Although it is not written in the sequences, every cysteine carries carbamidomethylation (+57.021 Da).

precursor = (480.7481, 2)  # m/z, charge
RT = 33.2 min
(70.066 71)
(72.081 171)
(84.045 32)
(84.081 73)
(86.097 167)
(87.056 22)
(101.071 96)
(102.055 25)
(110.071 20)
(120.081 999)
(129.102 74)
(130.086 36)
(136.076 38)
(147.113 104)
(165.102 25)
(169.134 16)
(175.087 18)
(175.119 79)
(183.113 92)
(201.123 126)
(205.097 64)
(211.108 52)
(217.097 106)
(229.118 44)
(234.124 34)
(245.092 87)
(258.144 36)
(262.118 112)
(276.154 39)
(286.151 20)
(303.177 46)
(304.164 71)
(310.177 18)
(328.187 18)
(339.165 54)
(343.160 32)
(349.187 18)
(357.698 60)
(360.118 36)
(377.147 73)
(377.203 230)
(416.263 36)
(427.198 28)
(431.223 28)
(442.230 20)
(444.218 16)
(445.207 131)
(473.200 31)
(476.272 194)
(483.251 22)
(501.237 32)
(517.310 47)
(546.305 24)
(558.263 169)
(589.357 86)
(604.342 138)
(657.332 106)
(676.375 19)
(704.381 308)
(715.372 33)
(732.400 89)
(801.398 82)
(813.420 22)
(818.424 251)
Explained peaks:
- Imm-P, 70.066
- Imm-V, 72.081
- Imm-F, 120.081
- y1, 175.119
- b2, 205.097
- b3-H2O, 286.151
- b3, 304.164
- y4-NH3, 427.198
- y4, 444.218
- y5, 501.237
- y6, 558.263
- y7, 657.332
- y9, 813.420
Proposed sequence: FGVVGGPGDR
Confidence: 99%
Mass error: -0.9 ppm
Intensity explained: 34%
Bond coverage: 7 of 9
From protein: Cyanophycin synthetase (cphA, P73833)
Protein's organism: Synechocystis sp.
Measured neutral mass: 959.482 Da
Stretches of unproven order: P7-D9

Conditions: This one is from Synechocystis sp. PCC 6803 substr. GT-S. Cleavage enzyme: trypsin. Instrument: Q Exactive HF.